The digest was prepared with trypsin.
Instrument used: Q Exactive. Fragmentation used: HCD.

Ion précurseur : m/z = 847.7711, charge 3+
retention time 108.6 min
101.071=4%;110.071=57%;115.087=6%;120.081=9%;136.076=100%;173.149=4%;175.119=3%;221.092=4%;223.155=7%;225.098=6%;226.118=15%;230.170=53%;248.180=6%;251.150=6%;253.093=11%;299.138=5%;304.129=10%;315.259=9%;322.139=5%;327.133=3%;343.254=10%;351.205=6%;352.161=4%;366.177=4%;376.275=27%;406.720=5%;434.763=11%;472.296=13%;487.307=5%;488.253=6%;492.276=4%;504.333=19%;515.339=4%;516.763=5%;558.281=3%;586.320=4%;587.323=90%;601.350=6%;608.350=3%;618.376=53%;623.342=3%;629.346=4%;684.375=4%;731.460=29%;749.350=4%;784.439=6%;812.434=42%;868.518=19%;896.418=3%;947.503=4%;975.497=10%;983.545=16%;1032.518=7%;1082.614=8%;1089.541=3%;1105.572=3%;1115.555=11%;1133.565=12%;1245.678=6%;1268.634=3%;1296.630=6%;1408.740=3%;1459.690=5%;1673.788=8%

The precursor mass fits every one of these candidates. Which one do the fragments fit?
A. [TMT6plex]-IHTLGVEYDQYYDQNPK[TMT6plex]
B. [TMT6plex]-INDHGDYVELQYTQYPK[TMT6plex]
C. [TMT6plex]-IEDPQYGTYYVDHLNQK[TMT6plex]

Option C: [TMT6plex]-IEDPQYGTYYVDHLNQK[TMT6plex].

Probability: 99%
Explained peaks: 101.071 = imm(Q) | 110.071 = imm(H) | 136.076 = imm(Y) | 221.092 = int(YG) | 223.155 = int(HL-CO) | 225.098 = int(DH-CO) | 226.118 = int(PQ) | 230.170 = whole tag | 251.150 = int(HL) | 253.093 = int(DH) | 299.138 = int(YY-CO) | 304.129 = int(YGT-H2O) | 315.259 = a1 | 322.139 = int(YGT) | 327.133 = int(YY) | 343.254 = b1 | 352.161 = int(VDH) | 366.177 = int(DHL) | 376.275 = y1 | 434.763 = y5²⁺ | 472.296 = b2 | 487.307 = y2-NH3 | 492.276 = y6²⁺ | 504.333 = y2 | 587.323 = b3 | 601.350 = y3-NH3 | 618.376 = y3 | 623.342 = y8²⁺ | 684.375 = b4 | 731.460 = y4 | 784.439 = a5 | 812.434 = b5 | 868.518 = y5 | 947.503 = a6 | 975.497 = b6 | 983.545 = y6 | 1032.518 = b7 | 1082.614 = y7 | 1105.572 = a8 | 1115.555 = b8-H2O | 1133.565 = b8 | 1245.678 = y8 | 1268.634 = a9 | 1296.630 = b9 | 1408.740 = y9 | 1459.690 = b10 | 1673.788 = b12